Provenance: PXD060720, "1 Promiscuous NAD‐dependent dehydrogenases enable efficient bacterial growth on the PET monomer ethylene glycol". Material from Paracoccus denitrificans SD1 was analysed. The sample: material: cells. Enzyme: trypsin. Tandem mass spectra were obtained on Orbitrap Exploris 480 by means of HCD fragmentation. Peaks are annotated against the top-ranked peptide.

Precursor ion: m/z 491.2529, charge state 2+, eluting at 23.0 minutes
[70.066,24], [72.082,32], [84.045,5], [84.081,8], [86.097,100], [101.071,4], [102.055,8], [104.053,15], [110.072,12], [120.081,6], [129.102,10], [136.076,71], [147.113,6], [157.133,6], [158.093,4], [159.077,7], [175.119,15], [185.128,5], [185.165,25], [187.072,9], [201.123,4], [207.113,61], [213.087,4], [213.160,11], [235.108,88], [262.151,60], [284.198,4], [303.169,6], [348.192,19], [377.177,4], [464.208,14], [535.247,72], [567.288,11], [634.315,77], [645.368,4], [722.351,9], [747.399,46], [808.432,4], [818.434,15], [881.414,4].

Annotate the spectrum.
immonium V 72.082, immonium L/I 86.097, immonium Y 136.076, internal-AI-CO 157.133, y1-NH3 158.093, internal-AS 159.077, y1 175.119, internal-AI 185.128, internal-IV-CO 185.165, a2 207.113, internal-IV 213.160, b2 235.108, y2 262.151, internal-AIV 284.198, b3 348.192, y3 377.177, y4 464.208, y5 535.247, y6 634.315, y7 747.399, y8 818.434

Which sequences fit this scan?
1. YAIVASDSR [secure]

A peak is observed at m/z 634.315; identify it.
The ion y6 gives the peak at m/z 634.315; it corresponds to the last 6 residues (VASDSR), charge 1+.

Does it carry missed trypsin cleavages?
No missed sites.

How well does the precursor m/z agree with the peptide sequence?
The m/z should be 491.2536 in theory, so the error is -1.5 ppm.

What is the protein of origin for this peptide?
Small ribosomal subunit protein bS16 (rpsP, A1B8V3), residues 18 to 26.